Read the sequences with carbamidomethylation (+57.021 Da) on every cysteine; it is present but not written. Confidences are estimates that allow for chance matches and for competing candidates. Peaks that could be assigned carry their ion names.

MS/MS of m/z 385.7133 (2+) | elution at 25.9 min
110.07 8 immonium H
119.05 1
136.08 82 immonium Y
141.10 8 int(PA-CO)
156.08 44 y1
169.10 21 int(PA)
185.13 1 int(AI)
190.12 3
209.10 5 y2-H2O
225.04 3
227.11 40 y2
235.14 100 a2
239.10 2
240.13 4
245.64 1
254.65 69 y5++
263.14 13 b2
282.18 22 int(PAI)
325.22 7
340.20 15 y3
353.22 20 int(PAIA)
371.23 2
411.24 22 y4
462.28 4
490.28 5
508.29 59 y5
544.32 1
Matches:
1. YVPAIAH | 99%
PTMs: none
Calculated mass: 769.4123 Da
Error: -0.3 ppm
Intensity explained: 94%
Source protein: Probable serine carboxypeptidase CPVL (CPVL, Q9H3G5)
Stretches of unproven order: Y1-V2

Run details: Taxonomy: Homo sapiens. The fragmentation method was HCD.